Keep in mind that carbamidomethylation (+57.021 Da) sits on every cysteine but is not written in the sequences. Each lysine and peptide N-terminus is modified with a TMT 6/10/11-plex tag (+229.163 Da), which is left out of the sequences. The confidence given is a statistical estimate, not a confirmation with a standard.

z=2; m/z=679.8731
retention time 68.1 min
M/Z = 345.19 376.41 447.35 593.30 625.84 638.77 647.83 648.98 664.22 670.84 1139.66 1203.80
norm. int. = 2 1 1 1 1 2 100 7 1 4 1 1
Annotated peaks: b1 345.19, y2 447.35, b3 593.30, prec-H2O²⁺ 670.84
Best hit: DFTATM[+15.9949]AK [strong]
Modified residues: oxidation on M6; Theoretical neutral mass: 1357.7317 Da; Share of listed intensity explained: 6%; Backbone bonds with an ion: 3 of 7; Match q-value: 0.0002; Stretches of unproven order: F2-T3, A4-M6, A7-K8

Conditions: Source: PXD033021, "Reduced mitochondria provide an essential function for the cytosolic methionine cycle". Source organism: Paratrimastix pyriformis. Sample conditions: material: cells; tmt channels: differential centrifugation subcellular fractions (LOPIT). enzyme=trypsin. Instrument: Orbitrap Fusion (fragmentation by CID). Low-resolution MS/MS; allow 0.5 m/z on fragment masses.